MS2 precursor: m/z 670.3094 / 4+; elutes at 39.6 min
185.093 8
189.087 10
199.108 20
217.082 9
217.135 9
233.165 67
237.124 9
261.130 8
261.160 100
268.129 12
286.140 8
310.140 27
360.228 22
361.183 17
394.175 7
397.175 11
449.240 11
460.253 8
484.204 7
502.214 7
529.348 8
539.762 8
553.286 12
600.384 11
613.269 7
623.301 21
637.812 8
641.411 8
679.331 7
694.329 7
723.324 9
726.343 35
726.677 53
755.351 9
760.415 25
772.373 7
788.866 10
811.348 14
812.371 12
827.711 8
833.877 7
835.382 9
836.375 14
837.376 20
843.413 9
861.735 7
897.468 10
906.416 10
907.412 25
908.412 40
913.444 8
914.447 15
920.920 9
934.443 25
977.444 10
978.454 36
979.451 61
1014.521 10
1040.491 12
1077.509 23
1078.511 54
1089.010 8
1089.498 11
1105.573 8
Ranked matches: {"PTSESPPDPFHEHDHAHC[+57.0215]AAAVLR": "99%"}
Theoretical neutral mass: 2677.2092 Da
Precursor mass error: -0.3 ppm
Intensity explained: 37%
Source protein: Putative ferric uptake regulator, Fur family (Pden_4139, A1B9K9)
Observed mass: 2677.208 Da
Labelled peaks: 199.11 b2+; 268.13 b3-H2O+; 286.14 b3+; 310.14 internal-PPD; 397.18 b4-H2O+; 449.24 y8++; 484.20 b5-H2O+; 502.21 b5+; 529.35 y5+; 553.29 y10++; 600.38 y6+; 623.30 y16+++; 679.33 y12++; 726.34 y19+++; 726.68 y19+++ iso1; 755.35 y20+++; 760.42 y7+; 811.35 b8+; 835.38 b23+++; 897.47 y8+; 908.41 b9+; 934.44 y16++; 1040.49 y18++; 1089.01 y19++; 1105.57 y10+
Probable second peptide in the scan: LFVAANNM[+15.9949]VGER (2+), giving 261.16 b2+; 360.23 b3+; 361.18 y3+; 460.25 y4+; 906.42 y8+; 977.44 y9+

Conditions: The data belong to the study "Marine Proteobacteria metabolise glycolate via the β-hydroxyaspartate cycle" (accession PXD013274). The sample was taken from Paracoccus denitrificans PD1222. Sample conditions: strain: PD1222; material: cells; time: mid-exponential phase; extract: SDS lysate, tryptic peptides (SP3). Digestion: trypsin. The peptides were measured on Q Exactive.